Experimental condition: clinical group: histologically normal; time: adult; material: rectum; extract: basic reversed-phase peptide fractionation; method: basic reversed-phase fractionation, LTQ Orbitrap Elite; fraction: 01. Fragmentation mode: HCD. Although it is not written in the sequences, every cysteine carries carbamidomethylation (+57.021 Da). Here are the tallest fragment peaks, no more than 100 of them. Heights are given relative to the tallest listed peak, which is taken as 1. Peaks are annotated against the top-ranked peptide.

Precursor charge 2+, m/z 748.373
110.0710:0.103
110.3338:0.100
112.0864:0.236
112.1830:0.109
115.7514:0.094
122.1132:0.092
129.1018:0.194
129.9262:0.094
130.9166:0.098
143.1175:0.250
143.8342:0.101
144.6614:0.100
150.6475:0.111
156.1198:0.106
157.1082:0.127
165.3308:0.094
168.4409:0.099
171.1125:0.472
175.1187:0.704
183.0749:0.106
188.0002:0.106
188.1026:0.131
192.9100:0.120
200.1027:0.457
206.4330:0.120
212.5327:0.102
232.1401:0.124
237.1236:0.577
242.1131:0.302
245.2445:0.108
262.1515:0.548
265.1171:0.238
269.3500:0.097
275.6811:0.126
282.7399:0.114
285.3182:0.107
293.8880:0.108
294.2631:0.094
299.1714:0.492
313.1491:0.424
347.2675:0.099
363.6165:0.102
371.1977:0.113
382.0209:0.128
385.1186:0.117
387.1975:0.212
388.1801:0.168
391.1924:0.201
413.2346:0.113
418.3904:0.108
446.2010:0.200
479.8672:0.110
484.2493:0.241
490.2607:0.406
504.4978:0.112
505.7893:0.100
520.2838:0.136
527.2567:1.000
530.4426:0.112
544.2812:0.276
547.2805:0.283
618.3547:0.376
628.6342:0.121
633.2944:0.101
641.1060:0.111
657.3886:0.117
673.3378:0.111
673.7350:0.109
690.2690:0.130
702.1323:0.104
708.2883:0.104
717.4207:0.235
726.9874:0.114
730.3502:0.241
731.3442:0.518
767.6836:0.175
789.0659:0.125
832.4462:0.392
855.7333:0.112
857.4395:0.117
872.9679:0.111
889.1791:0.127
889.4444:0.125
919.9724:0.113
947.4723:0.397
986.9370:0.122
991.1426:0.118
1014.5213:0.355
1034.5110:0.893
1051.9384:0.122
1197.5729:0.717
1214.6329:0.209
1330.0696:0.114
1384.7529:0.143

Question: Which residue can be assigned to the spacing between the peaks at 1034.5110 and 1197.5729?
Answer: The distance between the peaks is 163.0619, which fits the residue mass of tyrosine (Y), 163.0633.

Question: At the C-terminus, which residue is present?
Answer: Arginine, R.

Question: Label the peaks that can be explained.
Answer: {"1034.5110": "y9+", "1197.5729": "y10+", "175.1187": "y1+", "262.1515": "y2+", "299.1714": "b3+", "171.1125": "b2+", "490.2607": "y4+", "947.4723": "y8+", "832.4462": "y7+", "618.3547": "y5+", "143.1175": "a2+", "112.0864": "imm(R-NH3)", "717.4207": "y6+", "391.1924": "y3+", "157.1082": "y1-H2O+"}

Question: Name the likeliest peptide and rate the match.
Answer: VAQYSDDVKVESR - almost certain

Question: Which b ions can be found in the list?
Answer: b2 and b3.